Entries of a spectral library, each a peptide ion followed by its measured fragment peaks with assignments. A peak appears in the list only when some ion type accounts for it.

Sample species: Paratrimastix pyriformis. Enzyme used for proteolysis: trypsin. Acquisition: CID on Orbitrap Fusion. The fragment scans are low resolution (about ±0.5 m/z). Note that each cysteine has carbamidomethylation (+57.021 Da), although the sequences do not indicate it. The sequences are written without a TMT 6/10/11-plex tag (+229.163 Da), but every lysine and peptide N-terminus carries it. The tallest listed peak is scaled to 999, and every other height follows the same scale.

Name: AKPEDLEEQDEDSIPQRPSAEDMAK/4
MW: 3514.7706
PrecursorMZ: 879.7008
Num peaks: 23
376.37 53 y1
500.31 522 b5++
557.05 98 b6++
578.34 233 y3
621.69 272 b7++
658.40 72 b2
686.14 254 b8++
693.24 47 y4
730.33 876 y11++
750.25 238 b9++
786.44 62 y12++
814.04 136 b17+++
830.41 999 y13++
887.93 91 y14++
929.72 532 b12++
964.23 118 b13-H2O++
980.65 296 y7
999.67 65 b5
1009.78 213 y16++
1029.93 123 b14++
1077.64 96 y8
1138.41 137 y18++
1241.85 35 b7
Confidence in the match: 99%